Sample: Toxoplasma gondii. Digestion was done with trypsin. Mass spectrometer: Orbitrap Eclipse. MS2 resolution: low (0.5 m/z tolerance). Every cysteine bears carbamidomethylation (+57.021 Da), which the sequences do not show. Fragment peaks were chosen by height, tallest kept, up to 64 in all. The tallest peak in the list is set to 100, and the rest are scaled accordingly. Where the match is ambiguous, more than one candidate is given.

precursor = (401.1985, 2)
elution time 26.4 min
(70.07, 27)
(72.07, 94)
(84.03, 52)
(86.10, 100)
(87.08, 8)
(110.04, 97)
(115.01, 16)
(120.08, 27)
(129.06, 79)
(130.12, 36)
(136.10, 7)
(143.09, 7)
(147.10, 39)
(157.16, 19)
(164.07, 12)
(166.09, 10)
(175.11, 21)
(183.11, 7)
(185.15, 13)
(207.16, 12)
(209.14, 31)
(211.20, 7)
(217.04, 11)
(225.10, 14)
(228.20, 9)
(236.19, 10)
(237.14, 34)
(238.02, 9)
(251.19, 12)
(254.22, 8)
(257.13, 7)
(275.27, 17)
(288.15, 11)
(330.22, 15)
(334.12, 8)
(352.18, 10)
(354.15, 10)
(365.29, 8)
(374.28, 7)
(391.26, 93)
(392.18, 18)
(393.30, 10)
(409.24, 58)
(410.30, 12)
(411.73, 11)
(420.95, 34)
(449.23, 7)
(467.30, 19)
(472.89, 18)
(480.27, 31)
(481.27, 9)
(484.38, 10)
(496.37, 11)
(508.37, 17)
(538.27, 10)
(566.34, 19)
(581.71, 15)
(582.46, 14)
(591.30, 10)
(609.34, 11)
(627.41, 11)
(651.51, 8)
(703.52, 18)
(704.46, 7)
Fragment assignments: y3-H2O = 391.26; y3 = 409.24; a2 = 147.10; y4 = 480.27; imm(F) = 120.08; b2 or y1 = 175.11; y1-H2O or b2-H2O = 157.16; y3 isotope = 410.30; y5 = 627.41; y5-H2O or b6-H2O = 609.34; y4 isotope = 481.27; a4 = 365.29
Candidate sequences:
- SSFASFR | 90%
Molecular formula: C36H52N10O11
Cleavages seen: 3 of 6
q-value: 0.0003